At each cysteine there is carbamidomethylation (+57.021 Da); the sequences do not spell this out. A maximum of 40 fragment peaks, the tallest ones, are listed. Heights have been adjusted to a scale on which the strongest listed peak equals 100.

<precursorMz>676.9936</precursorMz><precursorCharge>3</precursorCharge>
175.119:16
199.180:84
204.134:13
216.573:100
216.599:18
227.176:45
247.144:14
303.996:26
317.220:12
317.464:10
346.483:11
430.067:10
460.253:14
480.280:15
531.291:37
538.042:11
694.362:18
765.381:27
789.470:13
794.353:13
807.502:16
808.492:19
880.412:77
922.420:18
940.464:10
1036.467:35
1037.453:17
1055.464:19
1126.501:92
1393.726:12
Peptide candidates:
  LLDAHDEQNIDAYADAVR (0.99)
Calculated monoisotopic mass: 2027.9548 Da
Mass error: +2.0 ppm
Cleavages seen: 10 of 17
Neutral mass: 2027.959 Da
Marked peaks:
y1	175.119
y4	460.253
y5	531.291
y6	694.362
y7	765.381
y8	880.412
b2	227.176
b7	794.353
b8	922.420
b9	1036.467
a2	199.180

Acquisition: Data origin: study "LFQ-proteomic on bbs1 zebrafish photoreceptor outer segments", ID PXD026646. The material is from Danio rerio. Outer segments isolated from dissected retinae, sucrose gradient enrichment, iST kit digestion (trypsin), iRT spike-in; nanoLC C18 (M-Class) on Q Exactive HF-X, DDA top20 HCD, label-free quantification. Recorded for this sample: material: photoreceptor outer segments (retina); genotype: bbs1 knockout; time: adult, 5 months; extract: sucrose gradient enriched outer segments. Cleavage enzyme: trypsin. Fragmented by HCD.